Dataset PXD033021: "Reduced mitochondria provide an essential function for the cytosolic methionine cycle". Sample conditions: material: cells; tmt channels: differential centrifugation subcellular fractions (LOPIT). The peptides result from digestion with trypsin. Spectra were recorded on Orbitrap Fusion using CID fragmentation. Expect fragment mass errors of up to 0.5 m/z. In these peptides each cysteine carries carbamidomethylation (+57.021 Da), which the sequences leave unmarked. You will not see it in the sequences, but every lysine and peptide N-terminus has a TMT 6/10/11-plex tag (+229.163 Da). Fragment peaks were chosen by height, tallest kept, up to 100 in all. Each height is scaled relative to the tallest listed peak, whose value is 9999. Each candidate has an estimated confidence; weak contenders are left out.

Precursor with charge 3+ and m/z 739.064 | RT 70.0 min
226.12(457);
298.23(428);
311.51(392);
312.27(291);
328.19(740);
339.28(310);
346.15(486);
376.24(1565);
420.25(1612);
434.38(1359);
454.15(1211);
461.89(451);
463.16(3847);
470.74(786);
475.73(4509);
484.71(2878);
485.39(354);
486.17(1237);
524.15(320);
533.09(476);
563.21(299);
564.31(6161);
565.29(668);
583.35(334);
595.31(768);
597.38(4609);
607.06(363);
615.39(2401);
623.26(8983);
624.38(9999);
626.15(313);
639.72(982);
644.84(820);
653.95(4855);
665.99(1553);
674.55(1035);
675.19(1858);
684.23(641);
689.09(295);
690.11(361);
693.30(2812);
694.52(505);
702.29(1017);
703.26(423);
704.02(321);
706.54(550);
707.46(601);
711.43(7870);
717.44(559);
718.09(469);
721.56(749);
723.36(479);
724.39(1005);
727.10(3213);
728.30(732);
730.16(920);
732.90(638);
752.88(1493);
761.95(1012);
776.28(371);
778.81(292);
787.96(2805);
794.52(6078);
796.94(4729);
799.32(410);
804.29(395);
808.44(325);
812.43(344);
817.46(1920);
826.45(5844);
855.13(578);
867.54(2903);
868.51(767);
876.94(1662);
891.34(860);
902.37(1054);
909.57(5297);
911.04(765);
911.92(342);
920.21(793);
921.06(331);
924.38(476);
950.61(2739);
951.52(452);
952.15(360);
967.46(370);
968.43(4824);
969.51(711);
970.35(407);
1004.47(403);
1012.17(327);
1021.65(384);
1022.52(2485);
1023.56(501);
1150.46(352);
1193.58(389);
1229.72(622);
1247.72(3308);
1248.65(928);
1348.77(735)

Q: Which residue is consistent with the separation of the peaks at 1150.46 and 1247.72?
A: They sit 97.26 apart, and that matches proline (P) (residue mass 97.05).

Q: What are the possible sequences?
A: QQHPFTPQLDTETSK
Probability correct: 99%

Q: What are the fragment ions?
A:
m/z 376.24: y1+
m/z 463.16: y2+
m/z 564.31: y3+
m/z 693.30: y4+
m/z 794.52: y5+
m/z 909.57: y6+
m/z 1022.52: y7+
m/z 1150.46: y8+
m/z 1247.72: y9+
m/z 624.38: y9++
m/z 1348.77: y10+
m/z 796.94: y12++
m/z 486.17: b2+
m/z 623.26: b3+
m/z 867.54: b5+
m/z 434.38: b5++
m/z 968.43: b6+
m/z 484.71: b6++
m/z 1193.58: b8+
m/z 597.38: b8++
m/z 653.95: b9++
m/z 711.43: b10++
m/z 761.95: b11++
m/z 826.45: b12++
m/z 876.94: b13++
m/z 891.34: y6-H2O+
m/z 615.39: y9-H2O++
m/z 665.99: y10-H2O++
m/z 787.96: y12-H2O++
m/z 950.61: b6-H2O+
m/z 644.84: b9-H2O++
m/z 752.88: b11-H2O++
m/z 817.46: b12-H2O++
m/z 595.31: a3+
m/z 702.29: b4-H2O+ or b10-H2O++
m/z 565.29: y3+ isotope
m/z 868.51: b5+ isotope
m/z 969.51: b6+ isotope
m/z 1023.56: y7+ isotope
m/z 1248.65: y9+ isotope

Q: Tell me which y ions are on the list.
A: y1, y2, y3, y4, y5, y6, y7, y8, y9, y10 and y12.

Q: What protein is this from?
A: Uncharacterized protein (PAPYR_11747, A0ABQ8U8M4), residues 362 to 376.

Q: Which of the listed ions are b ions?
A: b2, b3, b5, b6, b8, b9, b10, b11, b12 and b13.